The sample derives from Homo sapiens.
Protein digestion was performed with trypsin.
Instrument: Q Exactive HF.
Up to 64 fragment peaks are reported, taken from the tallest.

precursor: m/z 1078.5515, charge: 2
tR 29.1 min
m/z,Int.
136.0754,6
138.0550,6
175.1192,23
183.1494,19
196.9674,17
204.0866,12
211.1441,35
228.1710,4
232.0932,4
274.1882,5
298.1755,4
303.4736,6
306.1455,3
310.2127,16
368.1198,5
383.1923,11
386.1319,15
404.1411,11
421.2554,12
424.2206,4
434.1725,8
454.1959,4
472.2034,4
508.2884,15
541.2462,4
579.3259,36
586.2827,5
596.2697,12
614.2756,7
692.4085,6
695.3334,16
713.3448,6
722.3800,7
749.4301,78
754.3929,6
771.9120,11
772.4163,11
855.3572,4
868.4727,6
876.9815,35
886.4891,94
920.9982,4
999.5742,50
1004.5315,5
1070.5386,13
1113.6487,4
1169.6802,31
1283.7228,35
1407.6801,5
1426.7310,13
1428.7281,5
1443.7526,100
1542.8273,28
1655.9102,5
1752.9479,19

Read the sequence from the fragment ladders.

The precursor ion at m/z 1078.5515 carries charge 2+, so its neutral mass is 2155.088 Da.

Stepping through the y ions from the C-terminus, beginning from water plus a proton (19.018):
y1 175.1192: +156.1014 = R
y2 274.1882: +99.0690 = V
y3 421.2554: +147.0672 = F
y4 508.2884: +87.0330 = S
y5 579.3259: +71.0375 = A
y6 692.4085: +113.0826 = L/I
y7 749.4301: +57.0216 = G
y8 886.4891: +137.0590 = H
y9 999.5742: +113.0851 = L/I
y11 1169.6802: +170.1060 = tentatively A + V, or G + L/I, order unknown
y12 1283.7228: +114.0426 = N
y13 1443.7526: +160.0298 = C(+57.02)
y14 1542.8273: +99.0747 = V
y15 1655.9102: +113.0829 = L/I
y16 1752.9479: +97.0377 = P
Between the last y ion and the whole peptide (MH+): 403.15 = an unassigned stretch

Beginning at a proton (1.007), read the b ions from the N-terminus:
b? 404.1411: +403.1338 = an unassigned stretch
b? 614.2756: +210.1345 = tentatively L/I + P, order unknown
b? 713.3448: +99.0692 = V
b? 1407.6801: +694.3353 = an unassigned stretch

These singly charged ions give only part of the sequence: <gap 403.1338>PLVC[+57.0215]N<gap 170.1060>LHGLASFVR. L is written for L/I.

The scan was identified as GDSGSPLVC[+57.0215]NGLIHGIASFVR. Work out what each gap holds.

403.1338: GDSGS, 403.134 by calculation
170.1060: GL, 170.106 by calculation
Whole peptide: calculated 2155.084 Da, measured 2155.088.

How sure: 99%
Peak annotations: 1443.7526 is y13, 886.4891 is y8, 749.4301 is y7, 999.5742 is y9, 579.3259 is y5, 876.9815 is y16^2+, 211.1441 is int. PL, 1283.7228 is y12, 1169.6802 is y11, 1542.8273 is y14, 175.1192 is y1, 183.1494 is int. PL-28, 1752.9479 is y16, 310.2127 is int. PLV, 695.3334 is b8-18, 386.1319 is b5-18, 508.2884 is y4, 1426.7310 is y13-17, 421.2554 is y3, 596.2697 is b7-18, 772.4163 is y14^2+ M+1, 771.9120 is y14^2+, 404.1411 is b5, 614.2756 is b7, 722.3800 is y13^2+, 713.3448 is b8, 868.4727 is y8-18, 692.4085 is y6, 586.2827 is a7, 1655.9102 is y15, 274.1882 is y2, 1407.6801 is b14, 298.1755 is int. SPL, 232.0932 is a3, 306.1455 is int. ASF